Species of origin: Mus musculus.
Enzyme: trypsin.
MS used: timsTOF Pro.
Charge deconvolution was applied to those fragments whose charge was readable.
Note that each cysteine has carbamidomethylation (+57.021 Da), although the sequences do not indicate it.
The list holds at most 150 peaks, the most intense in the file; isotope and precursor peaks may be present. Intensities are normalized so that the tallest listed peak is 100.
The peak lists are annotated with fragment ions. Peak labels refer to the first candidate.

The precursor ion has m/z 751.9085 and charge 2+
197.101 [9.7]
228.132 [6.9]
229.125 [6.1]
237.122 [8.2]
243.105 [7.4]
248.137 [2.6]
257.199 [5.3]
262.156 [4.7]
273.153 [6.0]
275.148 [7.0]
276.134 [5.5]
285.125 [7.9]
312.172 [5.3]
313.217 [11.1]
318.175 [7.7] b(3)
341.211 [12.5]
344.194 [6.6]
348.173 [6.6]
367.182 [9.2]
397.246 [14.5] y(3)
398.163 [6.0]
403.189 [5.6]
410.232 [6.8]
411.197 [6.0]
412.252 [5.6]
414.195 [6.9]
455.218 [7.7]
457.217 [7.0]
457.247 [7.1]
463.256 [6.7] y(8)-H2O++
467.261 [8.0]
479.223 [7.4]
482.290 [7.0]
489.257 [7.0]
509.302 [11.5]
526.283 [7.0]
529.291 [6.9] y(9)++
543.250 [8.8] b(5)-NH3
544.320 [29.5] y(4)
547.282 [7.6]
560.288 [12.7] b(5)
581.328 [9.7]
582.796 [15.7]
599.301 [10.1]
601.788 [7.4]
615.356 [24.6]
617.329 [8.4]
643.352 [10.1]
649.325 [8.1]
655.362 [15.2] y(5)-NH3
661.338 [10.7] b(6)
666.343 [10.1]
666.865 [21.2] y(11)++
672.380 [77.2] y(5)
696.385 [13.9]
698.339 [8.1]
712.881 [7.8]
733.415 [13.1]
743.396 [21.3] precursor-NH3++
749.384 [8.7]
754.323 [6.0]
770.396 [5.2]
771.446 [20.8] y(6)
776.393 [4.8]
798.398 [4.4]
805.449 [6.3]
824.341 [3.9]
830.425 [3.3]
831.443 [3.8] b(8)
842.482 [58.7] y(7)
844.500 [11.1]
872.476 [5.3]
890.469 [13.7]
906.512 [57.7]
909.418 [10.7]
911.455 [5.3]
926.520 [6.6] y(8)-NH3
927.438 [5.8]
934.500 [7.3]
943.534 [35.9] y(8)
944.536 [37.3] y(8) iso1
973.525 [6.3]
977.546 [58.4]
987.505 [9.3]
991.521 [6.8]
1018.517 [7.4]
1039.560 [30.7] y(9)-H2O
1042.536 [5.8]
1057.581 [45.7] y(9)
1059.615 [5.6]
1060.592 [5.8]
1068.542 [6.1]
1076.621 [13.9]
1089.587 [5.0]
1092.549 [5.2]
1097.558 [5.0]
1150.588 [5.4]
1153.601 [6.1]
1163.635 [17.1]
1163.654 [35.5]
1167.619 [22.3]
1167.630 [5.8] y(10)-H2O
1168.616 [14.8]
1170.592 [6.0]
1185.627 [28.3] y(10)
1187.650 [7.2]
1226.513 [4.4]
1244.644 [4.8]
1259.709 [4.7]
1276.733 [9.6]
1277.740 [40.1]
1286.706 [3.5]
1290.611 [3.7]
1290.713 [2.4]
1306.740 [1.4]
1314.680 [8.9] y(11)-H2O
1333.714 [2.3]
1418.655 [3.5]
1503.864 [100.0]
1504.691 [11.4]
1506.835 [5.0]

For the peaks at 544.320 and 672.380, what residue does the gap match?
A residue mass of 128.059, that of glutamine (Q), matches the observed gap of 128.060.

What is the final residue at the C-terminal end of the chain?
K = lysine.

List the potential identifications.
GLFQNTAVQFHLK
Confidence in the match: confident, 99%

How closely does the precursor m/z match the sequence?
The calculated value is m/z 751.9094, and the resulting error is -1.1 ppm.

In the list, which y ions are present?
y3, y4, y5, y6, y7, y8, y9, y10 and y11.

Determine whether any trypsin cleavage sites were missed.
No missed sites.